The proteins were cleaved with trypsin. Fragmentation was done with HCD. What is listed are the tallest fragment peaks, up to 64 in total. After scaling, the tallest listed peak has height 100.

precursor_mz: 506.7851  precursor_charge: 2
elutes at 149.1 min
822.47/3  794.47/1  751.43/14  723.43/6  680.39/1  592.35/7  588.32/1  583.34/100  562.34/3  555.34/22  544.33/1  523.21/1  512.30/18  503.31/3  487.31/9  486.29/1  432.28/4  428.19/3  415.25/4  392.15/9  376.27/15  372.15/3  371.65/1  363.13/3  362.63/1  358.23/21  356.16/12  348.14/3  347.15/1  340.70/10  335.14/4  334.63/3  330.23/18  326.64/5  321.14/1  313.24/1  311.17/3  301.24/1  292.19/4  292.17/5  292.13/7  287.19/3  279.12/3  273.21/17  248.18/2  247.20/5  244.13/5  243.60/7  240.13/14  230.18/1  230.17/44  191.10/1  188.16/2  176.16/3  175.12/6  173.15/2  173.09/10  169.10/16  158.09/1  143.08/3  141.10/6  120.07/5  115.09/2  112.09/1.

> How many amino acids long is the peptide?
10 residues in total.

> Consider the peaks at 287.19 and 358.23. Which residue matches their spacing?
Observed difference: 71.04. Matching residue: alanine (A). Residue mass: 71.04.

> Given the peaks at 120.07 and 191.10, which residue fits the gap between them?
Observed difference: 71.03. Matching residue: alanine (A). Residue mass: 71.04.

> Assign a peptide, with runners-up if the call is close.
1. (+229.16)-GAPGAPAAAT: very strong

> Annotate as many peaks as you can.
y1 +T = 120.07; y2 +A = 191.10; b1 +(+229.16)-G = 287.19; b2 +A = 358.23; b4 +PG = 512.30; b5 +A = 583.34; b6 +P = 680.39; b7 +A = 751.43; b8 +A = 822.47; y2-H2O = 173.09; y3-H2O = 244.13; a2 = 330.23; a5 = 555.34; a7 = 723.43; a8 = 794.47; int AA-CO = 115.09; int AP-CO = 141.10; int AA = 143.08; int AP = 169.10; int APA = 240.13; int APAA = 311.17; whole tag = 230.17

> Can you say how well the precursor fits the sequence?
The m/z should be 506.7849 in theory, so the error is +0.4 ppm.

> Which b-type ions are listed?
b1, b2, b4, b5, b6, b7 and b8.

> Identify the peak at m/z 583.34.
m/z 583.34 represents b5, namely the first 5 residues (GAPGA), charge 1+.